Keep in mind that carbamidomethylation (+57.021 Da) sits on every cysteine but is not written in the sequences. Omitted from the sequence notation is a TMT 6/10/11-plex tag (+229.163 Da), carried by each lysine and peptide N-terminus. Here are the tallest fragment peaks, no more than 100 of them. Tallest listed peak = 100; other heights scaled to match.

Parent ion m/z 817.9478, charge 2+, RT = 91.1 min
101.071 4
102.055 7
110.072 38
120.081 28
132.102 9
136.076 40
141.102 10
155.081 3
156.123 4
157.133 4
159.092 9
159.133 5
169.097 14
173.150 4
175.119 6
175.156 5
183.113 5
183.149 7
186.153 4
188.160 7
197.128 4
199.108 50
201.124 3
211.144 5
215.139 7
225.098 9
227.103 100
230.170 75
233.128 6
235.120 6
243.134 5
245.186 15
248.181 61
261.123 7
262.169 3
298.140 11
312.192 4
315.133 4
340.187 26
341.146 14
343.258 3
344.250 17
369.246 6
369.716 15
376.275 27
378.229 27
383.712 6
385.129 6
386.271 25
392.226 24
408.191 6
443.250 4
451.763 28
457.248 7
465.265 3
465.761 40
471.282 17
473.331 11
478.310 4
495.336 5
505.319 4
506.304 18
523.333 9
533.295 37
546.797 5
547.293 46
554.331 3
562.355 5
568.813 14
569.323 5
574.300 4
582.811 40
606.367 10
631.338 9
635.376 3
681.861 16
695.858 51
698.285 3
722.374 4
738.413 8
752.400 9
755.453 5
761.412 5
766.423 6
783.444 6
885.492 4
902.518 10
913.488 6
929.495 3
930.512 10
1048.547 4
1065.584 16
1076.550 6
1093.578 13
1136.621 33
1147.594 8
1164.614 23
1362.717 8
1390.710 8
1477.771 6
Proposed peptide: RHPYFYAPELL
Reliability: 0.99
Mods: only the fixed ones
Calculated monoisotopic mass: 1633.8820 Da
Precursor error: -0.6 ppm
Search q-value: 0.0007
Termini: one end was not made by the enzyme
Peak assignments:
230.17 → tag ion
695.86 → b9++
547.29 → b6++
465.76 → b5++
136.08 → immonium Y
582.81 → b7++
110.07 → immonium H
1136.62 → a7
120.08 → immonium F
340.19 → internal-PEL
386.27 → b1
1164.61 → b7
506.30 → b2-NH3
471.28 → y4
1065.58 → a6
245.19 → y2
1093.58 → b6
298.14 → internal-APE
930.51 → b5
902.52 → a5
631.34 → b8++
523.33 → b2
752.40 → b10++
132.10 → y1
1147.59 → b7-NH3
1362.72 → a9
1390.71 → b9
102.06 → immonium E
457.25 → b5-NH3++
913.49 → b5-NH3
1076.55 → b6-NH3
408.19 → internal-PYF
783.44 → b4
766.42 → b4-NH3
495.34 → a2
755.45 → a4
574.30 → b7-NH3++
505.32 → b2-H2O

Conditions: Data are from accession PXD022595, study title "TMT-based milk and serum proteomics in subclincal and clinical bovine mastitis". Organism of origin: Bos taurus. Experimental condition: material: serum. Proteins were subjected to digestion with trypsin. Recorded on Q Exactive.